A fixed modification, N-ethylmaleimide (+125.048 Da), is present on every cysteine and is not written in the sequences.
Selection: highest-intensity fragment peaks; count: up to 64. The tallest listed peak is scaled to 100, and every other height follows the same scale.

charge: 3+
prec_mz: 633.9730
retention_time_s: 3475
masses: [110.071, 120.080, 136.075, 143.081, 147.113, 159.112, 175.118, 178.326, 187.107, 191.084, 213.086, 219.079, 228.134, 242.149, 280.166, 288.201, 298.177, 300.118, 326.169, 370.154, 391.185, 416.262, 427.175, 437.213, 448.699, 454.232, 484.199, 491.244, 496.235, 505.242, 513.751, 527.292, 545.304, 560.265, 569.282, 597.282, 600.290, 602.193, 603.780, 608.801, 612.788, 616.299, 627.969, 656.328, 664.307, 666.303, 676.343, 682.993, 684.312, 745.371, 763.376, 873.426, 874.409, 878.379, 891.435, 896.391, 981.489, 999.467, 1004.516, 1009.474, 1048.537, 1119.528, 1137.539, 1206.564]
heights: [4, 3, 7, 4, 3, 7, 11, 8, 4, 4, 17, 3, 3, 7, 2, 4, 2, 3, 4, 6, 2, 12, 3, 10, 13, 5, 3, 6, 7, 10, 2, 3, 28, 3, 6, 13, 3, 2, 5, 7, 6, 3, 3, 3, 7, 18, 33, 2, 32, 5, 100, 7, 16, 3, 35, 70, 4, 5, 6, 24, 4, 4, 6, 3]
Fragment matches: [(175.12, "y1 +R"), (288.20, "y2 +I"), (416.26, "y3 +Q"), (545.30, "y4 +E"), (676.34, "y5 +M"), (763.38, "y6 +S"), (891.44, "y7 +Q"), (1004.52, "y8 +L"), (608.80, "y10^2 +PD"), (370.15, "b3 +TMH"), (427.18, "b4 +G"), (484.20, "b5 +G"), (597.28, "b6 +L"), (684.31, "b7 +S"), (391.19, "b8^2 +P"), (896.39, "b9 +D"), (448.70, "b9^2"), (1009.47, "b10 +L"), (505.24, "b10^2"), (1137.54, "b11 +Q"), (612.79, "b12^2 +S"), (527.29, "y4-H2O"), (745.37, "y6-H2O"), (873.43, "y7-H2O"), (874.41, "y7-NH3"), (437.21, "y7-H2O^2"), (600.29, "y10-NH3^2"), (666.30, "b7-H2O"), (878.38, "b9-H2O"), (496.24, "b10-H2O^2"), (560.27, "b11-H2O^2"), (1206.56, "b12-H2O"), (603.78, "b12-H2O^2"), (569.28, "a6"), (627.97, "prec-H2O^3"), (191.08, "internal SM-CO"), (213.09, "internal PD"), (219.08, "internal SM"), (228.13, "internal GGL"), (242.15, "internal LQ"), (280.17, "internal LSP-H2O"), (298.18, "internal LSP"), (300.12, "internal SPD"), (326.17, "internal PDL"), (454.23, "internal PDLQ"), (110.07, "immonium H")]
Leading candidate: TMHGGLSPDLQSMEQIR, secure
Mods: none
Formula: C78H130N24O27S2
Precursor error: -0.4 ppm
Matched intensity: 88%
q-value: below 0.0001
Neutral mass: 1898.897 Da

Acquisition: The study covers Yarrowia lipolytica and Rhodotorula toruloides. The sample: strain: IFO0880; material: cells; method: label-free data-dependent acquisition, Orbitrap Fusion Lumos. Cleavage enzyme: trypsin. Spectra were acquired by HCD fragmentation.